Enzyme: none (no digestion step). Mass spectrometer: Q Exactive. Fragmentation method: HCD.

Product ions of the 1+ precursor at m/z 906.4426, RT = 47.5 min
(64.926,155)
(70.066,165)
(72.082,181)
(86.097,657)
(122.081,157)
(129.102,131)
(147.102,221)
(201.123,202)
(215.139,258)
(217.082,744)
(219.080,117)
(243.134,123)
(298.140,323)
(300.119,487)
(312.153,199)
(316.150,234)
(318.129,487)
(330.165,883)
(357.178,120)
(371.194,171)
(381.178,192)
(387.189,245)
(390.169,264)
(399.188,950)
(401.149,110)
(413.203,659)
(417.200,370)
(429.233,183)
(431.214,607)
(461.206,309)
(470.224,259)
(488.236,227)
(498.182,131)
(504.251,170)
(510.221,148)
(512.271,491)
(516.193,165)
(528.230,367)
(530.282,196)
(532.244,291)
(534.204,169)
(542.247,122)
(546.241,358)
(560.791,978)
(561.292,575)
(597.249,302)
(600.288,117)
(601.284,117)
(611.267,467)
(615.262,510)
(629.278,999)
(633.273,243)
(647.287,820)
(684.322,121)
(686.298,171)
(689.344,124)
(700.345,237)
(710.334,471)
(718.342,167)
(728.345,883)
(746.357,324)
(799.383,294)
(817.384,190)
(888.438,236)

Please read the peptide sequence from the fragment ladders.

The precursor m/z of 906.4426 at charge 1+ translates to a neutral mass of 905.435 Da.

In the b series, reading runs from the N-terminus and begins at a proton (1.007):
b2 217.082: +216.075 = a gap consistent with C + L/I, or D + T, or E + S
b3 330.165: +113.083 = L/I
b4 431.214: +101.049 = T
b5 546.241: +115.027 = D
b6 647.287: +101.046 = T
b7 746.357: +99.070 = V
From the end of the b ladder to the whole peptide (MH+, less water): 142.08 = a gap consistent with A + A

Together the steps give [gap 216.075]LTDTV[gap 142.08], with each open stretch written as its mass. Each L may be isoleucine.

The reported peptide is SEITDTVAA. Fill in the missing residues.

216.075 Da is SE, whose residues add up to 216.075.
142.08 Da is AA, whose residues add up to 142.074.
Its calculated mass is 905.434 Da, and the precursor gives 905.435.

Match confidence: 0.99
Ions assigned: 72.082 [imm V], 86.097 [imm L/I], 217.082 [b2], 298.140 [int DTV-H2O], 300.119 [int TDT-H2O], 316.150 [int DTV], 318.129 [int TDT], 330.165 [b3], 387.189 [int DTVA], 413.203 [b4-H2O], 417.200 [int TDTV], 431.214 [b4], 528.230 [b5-H2O], 546.241 [b5], 629.278 [b6-H2O], 647.287 [b6], 728.345 [b7-H2O], 746.357 [b7], 799.383 [b8-H2O], 888.438 [precursor-H2O]